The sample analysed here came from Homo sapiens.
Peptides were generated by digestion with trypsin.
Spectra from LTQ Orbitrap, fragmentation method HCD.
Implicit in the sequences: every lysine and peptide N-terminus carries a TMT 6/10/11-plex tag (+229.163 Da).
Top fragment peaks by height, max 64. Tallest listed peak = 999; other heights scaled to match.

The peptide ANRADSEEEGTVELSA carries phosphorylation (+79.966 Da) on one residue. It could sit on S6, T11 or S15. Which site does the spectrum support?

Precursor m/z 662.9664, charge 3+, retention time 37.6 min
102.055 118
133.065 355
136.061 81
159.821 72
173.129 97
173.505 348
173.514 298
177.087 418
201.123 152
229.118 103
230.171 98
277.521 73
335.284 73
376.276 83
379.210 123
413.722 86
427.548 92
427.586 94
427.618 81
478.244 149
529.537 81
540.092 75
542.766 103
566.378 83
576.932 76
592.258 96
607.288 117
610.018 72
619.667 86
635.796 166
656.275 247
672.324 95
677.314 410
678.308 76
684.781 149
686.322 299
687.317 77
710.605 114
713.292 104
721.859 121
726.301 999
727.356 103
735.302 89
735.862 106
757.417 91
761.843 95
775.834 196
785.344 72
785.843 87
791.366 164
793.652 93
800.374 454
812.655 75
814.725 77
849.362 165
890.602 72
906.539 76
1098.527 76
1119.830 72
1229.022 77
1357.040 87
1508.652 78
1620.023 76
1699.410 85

With the modification on S6 there is a fit to b9^2+ at 656.275 and b10^2+ at 684.781; with it on T11 there is not. For y2 at 177.087, b9^2+ at 656.275 and b13^2+ at 849.362, S6 gives a match and placement on S15 gives none. The site is S6, that is, ANRADS[Phospho]EEEGTVELSA.

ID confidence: confident, 99%
Peak assignments: 102.055 is imm(E); 173.129 is int(TV-28); 177.087 is y2; 201.123 is int(TV); 229.118 is int(VE); 230.171 is tag ion; 379.210 is b5^2+; 413.722 is b6-98^2+; 478.244 is b7-98^2+; 542.766 is b8-98^2+; 607.288 is b9-98^2+; 635.796 is b10-98^2+; 656.275 is b9^2+; 684.781 is b10^2+; 686.322 is b11-98^2+; 726.301 is b11-18^2+; 735.302 is b11^2+; 735.862 is b12-98^2+; 757.417 is b5; 775.834 is b12-18^2+; 800.374 is b13-98^2+; 849.362 is b13^2+